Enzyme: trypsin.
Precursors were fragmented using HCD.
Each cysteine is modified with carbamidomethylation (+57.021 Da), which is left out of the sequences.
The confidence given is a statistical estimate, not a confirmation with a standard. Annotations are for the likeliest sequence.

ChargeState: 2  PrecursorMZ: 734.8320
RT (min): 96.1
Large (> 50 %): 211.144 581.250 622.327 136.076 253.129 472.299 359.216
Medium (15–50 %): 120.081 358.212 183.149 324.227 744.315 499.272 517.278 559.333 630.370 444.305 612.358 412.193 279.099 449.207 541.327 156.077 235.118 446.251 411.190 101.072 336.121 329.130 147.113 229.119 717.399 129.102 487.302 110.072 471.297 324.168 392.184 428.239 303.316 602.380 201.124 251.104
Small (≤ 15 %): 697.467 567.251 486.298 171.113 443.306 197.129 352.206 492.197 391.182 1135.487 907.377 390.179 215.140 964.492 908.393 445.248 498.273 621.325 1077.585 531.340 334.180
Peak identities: 581.250 is y5, 136.076 is imm(Y), 253.129 is y2, 744.315 is y6, 449.207 is b4, 156.077 is y1, 235.118 is y2-H2O, 336.121 is internal GYD, 329.130 is internal PCA, 110.072 is imm(H), 324.168 is y3, 392.184 is internal YDL, 171.113 is b2, 1135.487 is y9, 907.377 is y7, 334.180 is b3
Matches: {"LGYDLYYPCAPH": "99%"}
Chemical formula: C69H93N15O19S
Precursor mass error: +0.1 ppm
Matched intensity: 28%
Bonds covered: 9 of 11
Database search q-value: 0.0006
Termini: one end was not made by the enzyme